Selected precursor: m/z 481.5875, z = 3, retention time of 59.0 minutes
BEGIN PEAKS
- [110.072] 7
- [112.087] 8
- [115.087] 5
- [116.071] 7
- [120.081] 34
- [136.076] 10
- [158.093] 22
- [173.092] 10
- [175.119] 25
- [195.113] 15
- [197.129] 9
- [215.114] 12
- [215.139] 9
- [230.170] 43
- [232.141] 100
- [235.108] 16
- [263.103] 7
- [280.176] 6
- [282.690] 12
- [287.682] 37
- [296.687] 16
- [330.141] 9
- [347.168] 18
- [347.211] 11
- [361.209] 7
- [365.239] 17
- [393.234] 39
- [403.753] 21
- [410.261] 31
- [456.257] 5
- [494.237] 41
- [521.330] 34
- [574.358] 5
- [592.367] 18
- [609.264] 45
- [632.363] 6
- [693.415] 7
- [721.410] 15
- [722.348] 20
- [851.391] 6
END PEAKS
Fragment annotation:
112.087 → Imm-R-NH3
120.081 → Imm-F
136.076 → Imm-Y
158.093 → y1-NH3
175.119 → y1
215.114 → y2-NH3
230.170 → intact tag
232.141 → y2
235.108 → DF-CO internal
263.103 → DF internal
287.682 → b3-H2O++
296.687 → b3++
330.141 → y3-NH3
347.168 → y3
361.209 → b4++
494.237 → y4
521.330 → b2
574.358 → b3-H2O
592.367 → b3
609.264 → y5
693.415 → a4
721.410 → b4
722.348 → y6
851.391 → y7
Likeliest peptide: YK[TMT6plex]AELDFDGR (high, 99%)
PTMs: a TMT 6/10/11-plex tag on K2
Chemical formula: C62[13C]4H100N15[15N]O20
Calculated monoisotopic mass: 1441.7404 Da
Protein: Proton-coupled zinc antiporter SLC30A9, mitochondrial (ZnT49B, A1Z935)
Protein positions: 582-591
Taxon: Drosophila melanogaster
Residues the ladder does not order: Y1-K2

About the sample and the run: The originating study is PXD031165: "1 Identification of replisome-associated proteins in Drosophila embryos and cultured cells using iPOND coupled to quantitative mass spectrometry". The sample derives from Drosophila melanogaster. The sample: extract: iPOND streptavidin pull-down of EdU-labelled nascent chromatin; multiplexed conditions: EdU pulse and thymidine chase replicates. Proteins were proteolysed with trypsin. Ion dissociation was performed by HCD.